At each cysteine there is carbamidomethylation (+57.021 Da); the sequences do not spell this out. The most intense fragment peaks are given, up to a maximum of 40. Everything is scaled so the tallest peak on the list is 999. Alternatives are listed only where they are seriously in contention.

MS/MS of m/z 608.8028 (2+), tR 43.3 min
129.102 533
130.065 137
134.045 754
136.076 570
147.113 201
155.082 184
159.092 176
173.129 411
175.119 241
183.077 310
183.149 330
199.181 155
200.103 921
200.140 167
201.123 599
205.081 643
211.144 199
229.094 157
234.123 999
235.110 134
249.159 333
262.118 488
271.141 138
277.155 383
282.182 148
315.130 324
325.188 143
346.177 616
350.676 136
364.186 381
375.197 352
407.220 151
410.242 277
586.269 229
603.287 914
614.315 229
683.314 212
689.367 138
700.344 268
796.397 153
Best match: NFINNPLAQAD, probability 99%
Modified residues: none | Chemical formula: C53H81N15O18 | Monoisotopic mass: 1215.5884 Da | Precursor mass error: +2.2 ppm | Explained intensity: 57% | Precursor neutral mass: 1215.591 Da | Peptide ends: one end was not made by the enzyme | Order not shown by the fragments: N1-F2, L7-Q9
Marked peaks: 134.045: y1 | 205.081: y2 | 614.315: y6 | 262.118: b2 | 375.197: b3 | 603.287: b5 | 700.344: b6 | 315.130: y3-H2O | 586.269: b5-NH3 | 683.314: b6-NH3 | 796.397: b7-NH3 | 234.123: a2 | 183.149: internal-PL-CO | 200.103: internal-AQ | 211.144: internal-PL | 229.094: internal-NN | 271.141: internal-AQA | 282.182: internal-PLA | 325.188: internal-NPL | 410.242: internal-PLAQ

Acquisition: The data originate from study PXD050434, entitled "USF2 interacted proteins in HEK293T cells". Source species: Homo sapiens. The sample: strain: HEK293T; material: cells; genotype: overexpression of GFP-USF2; treatment: GFP-Trap pull-down (bait GFP-USF2); extract: GFP-Trap eluate. enzyme=trypsin. These are HCD spectra acquired on Orbitrap Exploris 240.